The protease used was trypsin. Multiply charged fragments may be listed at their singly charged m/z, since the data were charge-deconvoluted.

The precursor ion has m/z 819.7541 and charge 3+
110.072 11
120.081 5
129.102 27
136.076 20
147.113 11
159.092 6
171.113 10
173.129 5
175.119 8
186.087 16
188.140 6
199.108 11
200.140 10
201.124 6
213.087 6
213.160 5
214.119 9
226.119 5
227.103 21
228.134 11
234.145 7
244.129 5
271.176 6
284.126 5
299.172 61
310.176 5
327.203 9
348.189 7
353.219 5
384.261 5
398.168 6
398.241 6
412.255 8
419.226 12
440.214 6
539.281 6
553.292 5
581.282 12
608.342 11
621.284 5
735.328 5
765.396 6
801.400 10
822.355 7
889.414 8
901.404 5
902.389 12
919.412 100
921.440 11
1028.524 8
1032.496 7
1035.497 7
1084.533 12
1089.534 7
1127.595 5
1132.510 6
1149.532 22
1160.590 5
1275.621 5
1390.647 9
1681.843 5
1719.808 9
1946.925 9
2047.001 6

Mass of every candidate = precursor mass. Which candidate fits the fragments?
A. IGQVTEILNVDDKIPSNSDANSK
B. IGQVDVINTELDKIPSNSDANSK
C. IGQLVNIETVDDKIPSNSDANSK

Best fit: C

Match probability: 99%
Labelled peaks:
y9: 919.412
b3: 299.172
y1-H2O: 129.102
int GQ: 186.087
y4: 419.226
y9-NH3: 902.389
b6-NH3: 608.342
y1: 147.113
int NI: 228.134
b2: 171.113
int NI-CO: 200.140
y18: 1946.925
int LVN: 327.203
y13: 1390.647
int VN: 214.119
y16: 1719.808
b4: 412.255
y10: 1032.496
y8: 822.355
y3: 348.189
y2: 234.145
int TV: 201.124
int GQLV: 398.241
a3: 271.176
y12: 1275.621
int LV: 213.160
y6: 621.284
y9-H2O: 901.404
a4: 384.261
int DK: 244.129
int TV-CO: 173.129
y11: 1160.590
y7: 735.328